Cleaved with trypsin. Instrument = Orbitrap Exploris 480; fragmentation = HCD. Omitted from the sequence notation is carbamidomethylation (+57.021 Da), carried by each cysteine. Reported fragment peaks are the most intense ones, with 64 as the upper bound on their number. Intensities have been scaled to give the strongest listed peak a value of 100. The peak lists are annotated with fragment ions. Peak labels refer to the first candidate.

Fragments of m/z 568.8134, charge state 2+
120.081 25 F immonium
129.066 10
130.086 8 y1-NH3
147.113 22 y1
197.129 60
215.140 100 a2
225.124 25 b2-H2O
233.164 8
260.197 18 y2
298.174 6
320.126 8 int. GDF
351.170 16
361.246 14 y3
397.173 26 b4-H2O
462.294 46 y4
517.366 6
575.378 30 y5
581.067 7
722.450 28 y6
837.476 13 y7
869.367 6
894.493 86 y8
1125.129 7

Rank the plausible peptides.
1. EIGDFITTLK (confident, 99%)

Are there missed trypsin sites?
None present.

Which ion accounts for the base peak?
What appears at m/z 215.140 is a2, namely the first 2 residues (EI), charge 1+, minus CO.

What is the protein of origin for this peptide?
Ferritin (BV898_17298, A0A9X6NM07, Hypsibius exemplaris), residues 149 to 158.

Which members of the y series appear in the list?
y1, y2, y3, y4, y5, y6, y7 and y8.